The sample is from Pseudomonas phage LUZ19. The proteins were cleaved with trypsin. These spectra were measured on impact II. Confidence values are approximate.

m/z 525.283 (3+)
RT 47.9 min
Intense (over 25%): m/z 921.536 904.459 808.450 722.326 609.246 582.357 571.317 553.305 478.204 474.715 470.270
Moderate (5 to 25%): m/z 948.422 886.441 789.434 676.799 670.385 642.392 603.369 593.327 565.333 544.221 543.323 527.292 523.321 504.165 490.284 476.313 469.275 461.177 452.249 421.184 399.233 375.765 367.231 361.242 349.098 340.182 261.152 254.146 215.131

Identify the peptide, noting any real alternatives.
RIEATVDGELELTK, firm

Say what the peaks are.
361.242 = y3; 399.233 = b3; 470.270 = b4; 490.284 = y4; 543.323 = a5; 553.305 = b5-H2O; 571.317 = b5; 603.369 = y5; 642.392 = a6; 670.385 = b6; 789.434 = y7; 886.441 = y8-H2O; 904.459 = y8

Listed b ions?
b3, b4, b5 and b6.

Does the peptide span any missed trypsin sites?
It contains 1, located after R1.